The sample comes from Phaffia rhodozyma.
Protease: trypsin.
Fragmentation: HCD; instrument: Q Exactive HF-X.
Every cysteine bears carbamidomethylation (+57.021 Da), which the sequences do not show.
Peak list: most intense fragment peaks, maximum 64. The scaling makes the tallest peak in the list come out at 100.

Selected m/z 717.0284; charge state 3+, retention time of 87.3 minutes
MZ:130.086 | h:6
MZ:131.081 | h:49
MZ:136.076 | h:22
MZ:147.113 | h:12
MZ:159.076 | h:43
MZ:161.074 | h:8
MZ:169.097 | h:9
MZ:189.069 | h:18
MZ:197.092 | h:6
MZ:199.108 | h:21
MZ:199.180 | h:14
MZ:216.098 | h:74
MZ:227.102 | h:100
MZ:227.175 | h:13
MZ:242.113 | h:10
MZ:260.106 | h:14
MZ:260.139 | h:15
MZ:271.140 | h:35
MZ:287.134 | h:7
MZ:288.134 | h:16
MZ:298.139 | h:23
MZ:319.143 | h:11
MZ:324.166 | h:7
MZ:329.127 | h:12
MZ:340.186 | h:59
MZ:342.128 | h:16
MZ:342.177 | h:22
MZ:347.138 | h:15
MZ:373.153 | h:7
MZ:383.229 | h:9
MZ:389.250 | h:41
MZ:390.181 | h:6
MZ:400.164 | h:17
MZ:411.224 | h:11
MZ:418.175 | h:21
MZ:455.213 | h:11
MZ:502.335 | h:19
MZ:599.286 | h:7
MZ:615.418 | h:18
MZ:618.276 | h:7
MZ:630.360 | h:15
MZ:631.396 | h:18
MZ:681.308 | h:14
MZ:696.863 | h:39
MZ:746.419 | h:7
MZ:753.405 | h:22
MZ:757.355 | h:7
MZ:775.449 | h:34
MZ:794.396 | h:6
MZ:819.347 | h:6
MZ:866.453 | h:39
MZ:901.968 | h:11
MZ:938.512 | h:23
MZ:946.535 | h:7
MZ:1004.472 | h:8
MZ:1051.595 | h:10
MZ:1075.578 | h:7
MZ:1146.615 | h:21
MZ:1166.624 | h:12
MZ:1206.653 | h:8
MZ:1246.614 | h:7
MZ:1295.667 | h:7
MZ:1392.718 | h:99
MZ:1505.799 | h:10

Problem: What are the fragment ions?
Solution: 147.113 -> y1; 389.250 -> y2; 502.335 -> y3; 615.418 -> y4; 775.449 -> y5; 938.512 -> y6; 1051.595 -> y7; 1166.624 -> y8; 1295.667 -> y9; 1392.718 -> y10; 696.863 -> y10++; 1505.799 -> y11; 753.405 -> y11++; 866.453 -> y13++; 901.968 -> y14++; 159.076 -> b2; 216.098 -> b3; 347.138 -> b4; 418.175 -> b5; 757.355 -> b8; 130.086 -> y1-NH3; 329.127 -> b4-H2O; 400.164 -> b5-H2O; 131.081 -> a2; 319.143 -> a4; 390.181 -> a5; 161.074 -> internal GM-CO; 169.097 -> internal AP; 189.069 -> internal GM; 199.108 -> internal PE-CO; 199.180 -> internal LI-CO; 227.102 -> internal PE; 227.175 -> internal LI; 260.106 -> internal AGM; 298.139 -> internal APE; 340.186 -> internal PEL; 342.128 -> internal PED; 411.224 -> internal APEL; 455.213 -> internal LPED; 618.276 -> internal PEDLY; 681.308 -> internal PELPED; 136.076 -> imm(Y)

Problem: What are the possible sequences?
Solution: SAGMAPELPEDLYCLIK[GG]K
Estimated probability: 99%

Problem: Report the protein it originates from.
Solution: 40s ribosomal protein s13 (A0A0F7SIP2), residues 77 to 94.

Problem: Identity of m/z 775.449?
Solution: Peak m/z 775.449 -> y5: the last 5 residues (CLIKK), charge 1+.

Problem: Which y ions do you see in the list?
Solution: y1, y2, y3, y4, y5, y6, y7, y8, y9, y10, y11, y13 and y14.

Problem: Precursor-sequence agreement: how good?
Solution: Calculated m/z: 717.0271; error: +1.8 ppm.